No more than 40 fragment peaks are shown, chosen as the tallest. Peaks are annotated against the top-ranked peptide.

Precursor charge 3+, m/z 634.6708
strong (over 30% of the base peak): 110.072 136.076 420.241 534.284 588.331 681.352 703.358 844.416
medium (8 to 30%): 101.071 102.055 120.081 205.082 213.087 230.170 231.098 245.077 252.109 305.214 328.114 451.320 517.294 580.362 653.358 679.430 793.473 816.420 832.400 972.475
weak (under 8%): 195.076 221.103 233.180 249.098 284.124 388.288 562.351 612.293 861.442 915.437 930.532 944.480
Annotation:
- y1, 451.320
- y2, 580.362
- y3, 679.430
- y4, 793.473
- y5, 930.532
- b1, 420.241
- b2, 534.284
- b3, 681.352
- b4, 844.416
- b5, 972.475
- b7^2+, 612.293
- y2-18, 562.351
- a3, 653.358
- a4, 816.420
- a5, 944.480
- int HN, 252.109
- immonium Q, 101.071
- immonium E, 102.055
- immonium H, 110.072
- immonium F, 120.081
- immonium Y, 136.076
- whole tag, 305.214
Peptide matches:
- [TMTpro]-DNFYQHNVEK[TMTpro] 99%
Modified residues: a TMTpro tag on the N-terminus and a TMTpro tag on K10
Calculated monoisotopic mass: 1900.9929 Da
Precursor error: -1.2 ppm
Intensity explained: 74%
Organism: Homo sapiens
Order not shown by the fragments: none

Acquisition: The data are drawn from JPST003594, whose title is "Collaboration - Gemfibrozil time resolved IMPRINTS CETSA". The biological source of the sample is Homo sapiens. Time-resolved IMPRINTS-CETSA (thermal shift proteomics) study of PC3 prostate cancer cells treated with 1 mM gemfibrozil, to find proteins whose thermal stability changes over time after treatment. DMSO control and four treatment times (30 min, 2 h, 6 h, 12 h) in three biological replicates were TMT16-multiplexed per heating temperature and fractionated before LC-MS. Conditions of this sample: strain: PC3; fraction: 8. Digestion: trypsin. For these measurements the instrument was Q Exactive and fragmentation was done by HCD.